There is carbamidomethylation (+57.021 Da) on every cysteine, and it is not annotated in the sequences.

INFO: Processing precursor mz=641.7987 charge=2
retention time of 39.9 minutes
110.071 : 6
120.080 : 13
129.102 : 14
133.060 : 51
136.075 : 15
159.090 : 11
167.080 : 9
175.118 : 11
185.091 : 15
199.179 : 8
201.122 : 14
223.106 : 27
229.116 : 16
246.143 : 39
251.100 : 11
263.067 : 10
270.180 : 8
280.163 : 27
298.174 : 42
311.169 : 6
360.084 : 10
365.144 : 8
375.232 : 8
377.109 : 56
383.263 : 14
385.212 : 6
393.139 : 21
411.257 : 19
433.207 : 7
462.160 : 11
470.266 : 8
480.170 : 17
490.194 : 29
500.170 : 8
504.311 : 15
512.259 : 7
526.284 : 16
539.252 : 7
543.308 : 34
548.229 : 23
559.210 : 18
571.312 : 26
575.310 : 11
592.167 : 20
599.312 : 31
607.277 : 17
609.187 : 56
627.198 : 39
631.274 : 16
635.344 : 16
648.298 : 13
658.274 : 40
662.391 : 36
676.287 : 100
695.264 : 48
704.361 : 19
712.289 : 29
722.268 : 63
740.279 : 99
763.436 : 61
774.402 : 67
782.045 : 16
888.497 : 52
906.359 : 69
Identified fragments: 676.287 is b6-CH4SO; 740.279 is b6; 906.359 is b8-H2O; 722.268 is b6-H2O; 609.187 is b5-H2O; 377.109 is int NDM(ox); 133.060 is y1; 298.174 is int LPS; 627.198 is b5; 246.143 is y2; 543.308 is y5; 490.194 is int NDM(ox)L; 712.289 is a6; 280.163 is int LPS-H2O; 223.106 is a2; 393.139 is int YND; 411.257 is int LPSI; 480.170 is b4; 229.116 is y2-NH3; 526.284 is y5-NH3; 136.075 is immonium Y; 462.160 is b4-H2O; 251.100 is b2; 365.144 is b3
Top candidate: SYNDM(ox)LPSILN
Certainty: 99%
Modifications: oxidation on M5
Elemental formula: C55H87N13O20S
Intensity explained: 54%
Cleavages seen: 7 of 10
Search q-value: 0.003
Protein: Nascent polypeptide-associated complex subunit beta (PPAR00522_LOCUS12989, A0A6U0WIK2)
Residues: 92-102
Measured neutral mass: 1281.583 Da
Termini: one end was not made by the enzyme

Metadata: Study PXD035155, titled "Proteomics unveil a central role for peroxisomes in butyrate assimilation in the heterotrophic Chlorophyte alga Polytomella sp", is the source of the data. Sample from Polytomella sp. SAG 198.80. The sample: strain: SAG 198.80; material: cells; medium: HAP medium with acetate (1 gC/L); time: exponential growth phase. Digestion protease: trypsin. These spectra were measured on Q Exactive HF.